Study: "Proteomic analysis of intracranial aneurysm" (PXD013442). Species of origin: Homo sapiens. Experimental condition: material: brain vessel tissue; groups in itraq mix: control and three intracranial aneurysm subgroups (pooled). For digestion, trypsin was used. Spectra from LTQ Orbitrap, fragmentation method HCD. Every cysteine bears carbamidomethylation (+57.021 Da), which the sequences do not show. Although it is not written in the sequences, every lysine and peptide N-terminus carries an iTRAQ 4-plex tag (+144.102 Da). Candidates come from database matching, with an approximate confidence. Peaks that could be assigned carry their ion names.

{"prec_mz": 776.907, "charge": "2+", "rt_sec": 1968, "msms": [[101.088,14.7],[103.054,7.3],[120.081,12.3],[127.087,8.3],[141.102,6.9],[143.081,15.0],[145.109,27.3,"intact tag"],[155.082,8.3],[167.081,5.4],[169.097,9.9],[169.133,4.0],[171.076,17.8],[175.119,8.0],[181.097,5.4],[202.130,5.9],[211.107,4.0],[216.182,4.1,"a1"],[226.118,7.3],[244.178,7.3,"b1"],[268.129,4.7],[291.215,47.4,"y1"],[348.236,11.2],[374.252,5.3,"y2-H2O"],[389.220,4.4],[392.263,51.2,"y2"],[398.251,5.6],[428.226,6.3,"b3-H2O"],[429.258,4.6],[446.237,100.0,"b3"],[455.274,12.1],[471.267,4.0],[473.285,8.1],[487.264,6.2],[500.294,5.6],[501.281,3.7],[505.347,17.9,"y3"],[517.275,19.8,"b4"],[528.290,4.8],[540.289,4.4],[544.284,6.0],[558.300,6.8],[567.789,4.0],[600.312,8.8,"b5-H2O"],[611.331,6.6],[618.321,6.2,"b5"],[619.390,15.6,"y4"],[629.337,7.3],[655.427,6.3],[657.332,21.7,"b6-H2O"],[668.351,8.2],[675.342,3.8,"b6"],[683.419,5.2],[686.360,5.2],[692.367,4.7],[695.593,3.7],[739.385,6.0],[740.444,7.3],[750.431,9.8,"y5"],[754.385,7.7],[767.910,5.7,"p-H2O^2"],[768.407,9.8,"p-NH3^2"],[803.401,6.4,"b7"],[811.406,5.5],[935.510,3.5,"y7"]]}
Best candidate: VSDATGQMNLTK
Assignment confidence: 90%
Elemental formula: C59[13C]6H113N17[15N]2O22S | Monoisotopic mass: 1551.8170 Da | Explained intensity: 55%